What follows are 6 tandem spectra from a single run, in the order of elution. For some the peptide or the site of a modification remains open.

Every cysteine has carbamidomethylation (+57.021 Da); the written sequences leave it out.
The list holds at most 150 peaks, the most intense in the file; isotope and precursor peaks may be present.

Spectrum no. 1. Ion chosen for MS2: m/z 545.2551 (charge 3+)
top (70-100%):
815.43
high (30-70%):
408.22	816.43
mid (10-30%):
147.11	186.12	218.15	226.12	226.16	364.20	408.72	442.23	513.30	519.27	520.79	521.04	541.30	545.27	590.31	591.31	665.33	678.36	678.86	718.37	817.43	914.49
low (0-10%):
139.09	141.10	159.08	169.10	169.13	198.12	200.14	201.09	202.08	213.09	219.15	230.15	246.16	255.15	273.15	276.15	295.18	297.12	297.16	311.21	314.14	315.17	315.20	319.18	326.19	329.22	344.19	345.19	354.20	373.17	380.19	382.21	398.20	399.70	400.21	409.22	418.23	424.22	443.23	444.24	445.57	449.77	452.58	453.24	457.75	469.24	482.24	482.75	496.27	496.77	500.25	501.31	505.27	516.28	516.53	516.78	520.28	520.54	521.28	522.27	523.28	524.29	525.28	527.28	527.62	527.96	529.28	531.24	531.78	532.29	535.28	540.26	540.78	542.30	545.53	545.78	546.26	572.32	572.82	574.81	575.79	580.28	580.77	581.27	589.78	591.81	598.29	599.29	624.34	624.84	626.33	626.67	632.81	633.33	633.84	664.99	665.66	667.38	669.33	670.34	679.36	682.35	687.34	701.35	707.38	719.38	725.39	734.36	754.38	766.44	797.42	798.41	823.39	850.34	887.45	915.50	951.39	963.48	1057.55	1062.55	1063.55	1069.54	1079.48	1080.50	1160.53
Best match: SNS(+79.97)PVSEKPDPTPAK
Confidence: fairly confident
Other possibilities: -
Calculated mass: 1632.7396 Da
Precursor mass error: +2.3 ppm
Neutral mass: 1632.743 Da
Order not shown by the fragments: S1-N2, S3-V5, S6-K8, P9-D10, P11-T12
What each peak is: 147.11 y1, 200.14 y2-H2O, 202.08 b2, 218.15 y2, 219.15 y2 M+1, 315.20 y3, 482.75 y9-H2O++, 496.27 y5-NH3, 513.30 y5, 535.28 y10++, 624.34 y12-H2O++, 624.84 y12-H2O++ M+1, 725.39 y7, 1069.54 y10

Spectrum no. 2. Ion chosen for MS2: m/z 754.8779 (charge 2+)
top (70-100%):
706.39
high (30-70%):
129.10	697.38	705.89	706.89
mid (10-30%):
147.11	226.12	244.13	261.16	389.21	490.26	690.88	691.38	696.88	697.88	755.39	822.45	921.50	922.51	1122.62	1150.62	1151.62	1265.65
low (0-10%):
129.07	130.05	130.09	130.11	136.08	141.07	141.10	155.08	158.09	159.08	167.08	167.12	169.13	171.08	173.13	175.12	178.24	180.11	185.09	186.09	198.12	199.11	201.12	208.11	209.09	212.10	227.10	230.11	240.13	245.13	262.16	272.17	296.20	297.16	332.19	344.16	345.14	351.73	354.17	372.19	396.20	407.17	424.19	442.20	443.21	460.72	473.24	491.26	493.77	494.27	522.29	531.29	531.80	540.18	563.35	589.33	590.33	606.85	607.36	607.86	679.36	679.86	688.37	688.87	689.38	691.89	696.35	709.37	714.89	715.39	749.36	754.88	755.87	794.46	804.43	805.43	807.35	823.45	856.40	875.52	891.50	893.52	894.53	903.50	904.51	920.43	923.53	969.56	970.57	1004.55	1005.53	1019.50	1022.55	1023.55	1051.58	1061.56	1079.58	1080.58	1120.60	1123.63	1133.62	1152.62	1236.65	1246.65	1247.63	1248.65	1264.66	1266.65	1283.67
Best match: (+42.01)-SS(+79.97)SRPVALVTGANK
Confidence: tentative
Other possibilities: (+42.01)-S(+79.97)SSRPVALVTGANK (doubtful); (+42.01)-SSS(+79.97)RPVALVTGANK (doubtful)
Too few site-determining ions to place the modification firmly.
Neutral mass: 1507.741 Da
What each peak is (top candidate): 129.10 y1-H2O, 130.05 b1, 130.09 y1-NH3, 130.11 y1-H2O M+1, 147.11 y1, 230.11 internal TGA, 244.13 y2-NH3, 245.13 y2-NH3 M+1, 261.16 y2, 262.16 y2 M+1, 332.19 y3, 344.16 internal TGAN, 372.19 y4-NH3, 389.21 y4, 442.20 b4-H3PO4, 443.21 b4-H3PO4 M+1, 460.72 b8++, 473.24 y5-NH3, 490.26 y5, 491.26 y5 M+1, 540.18 b4, 563.35 y11++, 589.33 y6, 606.85 y12++, 607.36 y12++ M+1, 607.86 y12++ M+2, 705.89 precursor-H3PO4++, 709.37 b7-H3PO4, 754.88 precursor++, 755.39 precursor++ M+1, 807.35 b7, 822.45 b8-H3PO4, 823.45 b8-H3PO4 M+1, 920.43 b8, 921.50 b9-H3PO4, 969.56 y10, 970.57 y10 M+1, 1019.50 b9, 1022.55 b10-H3PO4, 1023.55 b10-H3PO4 M+1, 1079.58 b11-H3PO4, 1080.58 b11-H3PO4 M+1, 1150.62 b12-H3PO4, 1151.62 b12-H3PO4 M+1, 1152.62 b12-H3PO4 M+2, 1264.66 b13-H3PO4, 1265.65 b13-H3PO4 M+1, 1266.65 b13-H3PO4 M+2

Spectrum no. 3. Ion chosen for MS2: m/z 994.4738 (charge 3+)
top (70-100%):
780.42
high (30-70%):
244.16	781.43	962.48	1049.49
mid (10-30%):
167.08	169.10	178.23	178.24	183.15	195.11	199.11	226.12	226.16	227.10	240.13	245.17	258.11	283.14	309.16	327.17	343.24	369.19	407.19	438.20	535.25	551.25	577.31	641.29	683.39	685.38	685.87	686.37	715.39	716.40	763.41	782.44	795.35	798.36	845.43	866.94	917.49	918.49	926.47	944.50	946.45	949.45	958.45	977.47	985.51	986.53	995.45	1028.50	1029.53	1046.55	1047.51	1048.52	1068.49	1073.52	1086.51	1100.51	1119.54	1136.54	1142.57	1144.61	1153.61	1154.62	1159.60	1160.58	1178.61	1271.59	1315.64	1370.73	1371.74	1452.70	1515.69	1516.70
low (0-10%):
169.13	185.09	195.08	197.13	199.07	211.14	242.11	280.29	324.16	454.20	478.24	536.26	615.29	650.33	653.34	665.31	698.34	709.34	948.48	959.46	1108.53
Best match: KKTEEVEVES(+79.97)EEDPILEHPPENPVK
Confidence: leaning
Other possibilities: KKT(+79.97)EEVEVESEEDPILEHPPENPVK (doubtful)
Too few site-determining ions to place the modification firmly.
Neutral mass: 2980.400 Da
What each peak is (top candidate): 343.24 y3, 685.38 y12++, 715.39 b6, 716.40 b6 M+1, 763.41 y7-NH3, 780.42 y7, 781.43 y7 M+1, 917.49 y8, 918.49 y8 M+1, 926.47 b8-NH3, 1028.50 y9-H2O, 1046.55 y9, 1142.57 y10-NH3, 1159.60 y10

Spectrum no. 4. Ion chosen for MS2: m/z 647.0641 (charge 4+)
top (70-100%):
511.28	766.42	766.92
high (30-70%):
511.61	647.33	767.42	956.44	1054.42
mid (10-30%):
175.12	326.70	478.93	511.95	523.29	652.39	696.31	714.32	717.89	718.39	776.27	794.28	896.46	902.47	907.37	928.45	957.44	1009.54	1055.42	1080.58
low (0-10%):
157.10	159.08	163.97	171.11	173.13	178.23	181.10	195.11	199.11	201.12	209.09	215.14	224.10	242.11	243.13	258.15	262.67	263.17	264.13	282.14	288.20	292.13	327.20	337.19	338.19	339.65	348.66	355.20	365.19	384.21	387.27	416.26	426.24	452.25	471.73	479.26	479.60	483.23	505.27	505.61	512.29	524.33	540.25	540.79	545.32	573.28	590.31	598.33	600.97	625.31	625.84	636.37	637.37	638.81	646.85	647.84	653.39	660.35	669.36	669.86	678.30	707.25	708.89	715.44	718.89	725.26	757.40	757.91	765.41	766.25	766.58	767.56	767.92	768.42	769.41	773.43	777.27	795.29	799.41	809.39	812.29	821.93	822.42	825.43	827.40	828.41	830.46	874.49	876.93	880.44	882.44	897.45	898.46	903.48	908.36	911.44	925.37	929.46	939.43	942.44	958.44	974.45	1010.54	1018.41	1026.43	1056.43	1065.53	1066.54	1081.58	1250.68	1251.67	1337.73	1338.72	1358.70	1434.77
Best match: RQES(+79.97)GSSLEPPSGLALEDGAHVLR
Confidence: confident
Other possibilities: -
Calculated mass: 2584.2283 Da
Precursor mass error: -0.4 ppm
Neutral mass: 2584.227 Da
Order not shown by the fragments: R1-S6, G13-L14, G19-A20
What each peak is: 171.11 internal GL, 173.13 internal SL-CO, 175.12 y1, 195.11 internal PP, 201.12 internal SL, 215.14 internal LE-CO, 224.10 internal PSG-H2O, 242.11 internal PSG, 243.13 internal LE, 258.15 internal SGL, 262.67 y4++, 263.17 y4++ M+1, 264.13 internal PPS-H2O, 282.14 internal PPS, 288.20 y2, 326.70 y6++, 327.20 y6++ M+1, 337.19 y9+++, 355.20 internal PSGL, 384.21 y7++, 387.27 y3, 426.24 internal PSGLA, 478.93 y14+++, 479.26 y14+++ M+1, 479.60 y14+++ M+2, 483.23 b4-H3PO4, 505.27 y9++, 511.28 y15+++, 511.61 y15+++ M+1, 511.95 y15+++ M+2, 512.29 y15+++ M+3, 523.29 internal PPSGLA, 524.33 y4, 540.25 b5-H3PO4, 540.79 y10++, 625.84 y12++, 652.39 y6, 653.39 y6 M+1, 660.35 y13-H2O++, 669.36 y13++, 669.86 y13++ M+1, 707.25 b6-H2O, 708.89 y14-H2O++, 714.32 b7-H3PO4, 717.89 y14++, 718.39 y14++ M+1, 718.89 y14++ M+2, 725.26 b6, 757.40 y15-H2O++, 757.91 y15-NH3++, 766.42 y15++, 766.92 y15++ M+1, 767.42 y15++ M+2, 767.92 y15++ M+3, 794.28 b7-H2O, 795.29 b7-H2O M+1, 812.29 b7, 821.93 y16-H2O++, 822.42 y16-NH3++, 827.40 b8-H3PO4, 828.41 b8-H3PO4 M+1, 896.46 y8, 897.45 y8 M+1, 898.46 y8 M+2, 907.37 b8-H2O, 908.36 b8-NH3, 925.37 b8, 956.44 b9-H3PO4, 957.44 b9-H3PO4 M+1, 958.44 b9-H3PO4 M+2, 1009.54 y9, 1010.54 y9 M+1, 1054.42 b9, 1055.42 b9 M+1, 1056.43 b9 M+2, 1080.58 y10, 1081.58 y10 M+1, 1250.68 y12, 1337.73 y13, 1338.72 y13 M+1, 1434.77 y14

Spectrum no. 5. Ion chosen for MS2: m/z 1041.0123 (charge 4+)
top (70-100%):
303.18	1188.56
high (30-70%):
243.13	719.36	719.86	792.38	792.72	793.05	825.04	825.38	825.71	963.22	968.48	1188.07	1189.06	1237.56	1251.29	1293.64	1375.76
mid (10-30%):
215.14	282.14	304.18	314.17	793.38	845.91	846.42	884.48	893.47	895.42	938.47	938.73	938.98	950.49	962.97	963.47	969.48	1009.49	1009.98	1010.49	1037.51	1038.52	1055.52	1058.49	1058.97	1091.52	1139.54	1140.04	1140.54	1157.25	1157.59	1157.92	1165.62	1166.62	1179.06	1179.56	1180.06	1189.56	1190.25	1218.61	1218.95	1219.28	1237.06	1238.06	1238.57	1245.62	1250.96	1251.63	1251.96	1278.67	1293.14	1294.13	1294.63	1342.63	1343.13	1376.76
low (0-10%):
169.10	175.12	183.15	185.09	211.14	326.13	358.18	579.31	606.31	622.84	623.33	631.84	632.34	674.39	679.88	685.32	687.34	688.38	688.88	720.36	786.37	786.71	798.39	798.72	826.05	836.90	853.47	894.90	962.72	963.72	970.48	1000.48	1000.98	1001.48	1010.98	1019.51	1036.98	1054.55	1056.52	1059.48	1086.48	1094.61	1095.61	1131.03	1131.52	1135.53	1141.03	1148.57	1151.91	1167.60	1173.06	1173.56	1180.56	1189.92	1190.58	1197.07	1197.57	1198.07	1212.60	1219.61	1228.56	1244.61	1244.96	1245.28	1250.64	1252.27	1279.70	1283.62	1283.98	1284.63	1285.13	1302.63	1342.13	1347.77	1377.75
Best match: LEAPPSPSLGSGLGSKPLPPYPTEPSS(+79.97)PERSPPSPATDQR
Confidence: leaning
Other possibilities: LEAPPSPSLGSGLGSKPLPPYPTEPS(+79.97)SPERSPPSPATDQR (doubtful)
Too few site-determining ions to place the modification firmly.
Neutral mass: 4160.020 Da
What each peak is (top candidate): 169.10 internal AP, 175.12 y1, 183.15 internal PL-CO, 185.09 internal PS, 211.14 internal PL, 215.14 a2, 243.13 b2, 282.14 internal PPS, 303.18 y2, 304.18 y2 M+1, 314.17 b3, 358.18 internal PPY, 579.31 internal PPSPSL, 606.31 y11++, 685.32 internal PPYPTE, 687.34 y6, 719.36 y13++, 719.86 y13++ M+1, 720.36 y13++ M+2, 825.04 y22+++, 825.38 y22+++ M+1, 825.71 y22+++ M+2, 826.05 y22+++ M+3, 845.91 y16-H3PO4++, 846.42 y16-H3PO4++ M+1, 884.48 b19-H2O++, 894.90 y16++, 962.72 y37++++, 962.97 y37++++ M+1, 963.22 y37++++ M+2, 963.47 y37++++ M+3, 968.48 y9, 969.48 y9 M+1, 1009.49 y19-H3PO4++, 1009.98 y19-H3PO4++ M+1, 1010.49 y19-H3PO4++ M+2, 1037.51 y10-H2O, 1038.52 y10-H2O M+1, 1055.52 y10, 1056.52 y10 M+1, 1139.54 y21-H3PO4++, 1140.04 y21-H3PO4++ M+1, 1140.54 y21-H3PO4++ M+2, 1141.03 y21-H3PO4++ M+3, 1188.07 y22-H3PO4++, 1188.56 y22-H3PO4++ M+1, 1189.06 y22-H3PO4++ M+2, 1189.56 y22-H3PO4++ M+3, 1228.56 y22-NH3++, 1237.06 y22++, 1237.56 y22++ M+1, 1238.06 y22++ M+2, 1238.57 y22++ M+3, 1244.61 y23-H3PO4++, 1293.14 y24-H3PO4++, 1293.64 y24-H3PO4++ M+1, 1294.13 y24-H3PO4++ M+2, 1294.63 y24-H3PO4++ M+3, 1342.13 y24++, 1342.63 y24++ M+1, 1343.13 y24++ M+2

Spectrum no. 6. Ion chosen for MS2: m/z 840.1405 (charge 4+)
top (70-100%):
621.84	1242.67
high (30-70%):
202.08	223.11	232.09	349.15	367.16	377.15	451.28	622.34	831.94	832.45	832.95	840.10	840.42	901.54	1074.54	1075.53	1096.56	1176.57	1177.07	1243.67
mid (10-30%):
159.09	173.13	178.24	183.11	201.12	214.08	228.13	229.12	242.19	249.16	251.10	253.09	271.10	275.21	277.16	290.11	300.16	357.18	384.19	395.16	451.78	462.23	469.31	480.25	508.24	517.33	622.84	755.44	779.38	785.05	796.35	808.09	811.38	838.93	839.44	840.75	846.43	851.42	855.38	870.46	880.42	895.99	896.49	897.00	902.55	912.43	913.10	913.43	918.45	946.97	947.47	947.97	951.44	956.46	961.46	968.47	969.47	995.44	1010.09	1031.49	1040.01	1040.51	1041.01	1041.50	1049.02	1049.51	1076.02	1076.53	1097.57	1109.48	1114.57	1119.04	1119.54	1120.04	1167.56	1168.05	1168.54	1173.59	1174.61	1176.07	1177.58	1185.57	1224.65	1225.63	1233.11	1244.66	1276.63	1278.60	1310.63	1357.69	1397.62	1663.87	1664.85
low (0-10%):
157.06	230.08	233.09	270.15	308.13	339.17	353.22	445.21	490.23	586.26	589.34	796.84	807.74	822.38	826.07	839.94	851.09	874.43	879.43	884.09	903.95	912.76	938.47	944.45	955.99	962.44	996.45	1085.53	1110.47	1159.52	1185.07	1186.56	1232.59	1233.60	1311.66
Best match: SGSYLNSSINSAWS(+79.97)EHSLDPEDIRDELKK
Confidence: leaning
Other possibilities: SGSYLNSSINSAWSEHS(+79.97)LDPEDIRDELKK (doubtful)
Too few site-determining ions to place the modification firmly.
Neutral mass: 3356.533 Da
What each peak is (top candidate): 159.09 imm. W, 214.08 b3-H2O, 232.09 b3, 233.09 b3 M+1, 275.21 y2, 290.11 internal GSY-H2O, 308.13 internal GSY, 367.16 a4, 377.15 b4-H2O, 395.16 b4, 451.28 y7++, 451.78 y7++ M+1, 480.25 a5, 490.23 b5-H2O, 508.24 b5, 517.33 y4, 621.84 y10++, 622.34 y10++ M+1, 622.84 y10++ M+2, 796.35 b8, 901.54 y7, 902.55 y7 M+1, 903.95 y15-NH3++, 946.97 y16-H3PO4++, 947.47 y16-H3PO4++ M+1, 947.97 y16-H3PO4++ M+2, 1040.01 y17-H3PO4++, 1040.51 y17-H3PO4++ M+1, 1041.01 y17-H3PO4++ M+2, 1075.53 y18-H3PO4++, 1119.04 y19-H3PO4++, 1119.54 y19-H3PO4++ M+1, 1159.52 y19-NH3++, 1176.07 y20-H3PO4++, 1176.57 y20-H3PO4++ M+1, 1177.07 y20-H3PO4++ M+2, 1177.58 y20-H3PO4++ M+3, 1224.65 y10-H2O, 1225.63 y10-NH3, 1232.59 y21-H3PO4++, 1242.67 y10, 1243.67 y10 M+1, 1244.66 y10 M+2, 1357.69 y11

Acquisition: Species: Mus musculus. Sample details: strain: C57; material: sensorimotor cortex homogenate; treatment: alpha-synuclein preformed fibrils; time: 3 months post-injection; extract: phosphopeptide enrichment (PolyMAC). The digesting enzyme was trypsin. Mass spectrometer: Orbitrap Fusion Lumos. Fragmentation method: HCD.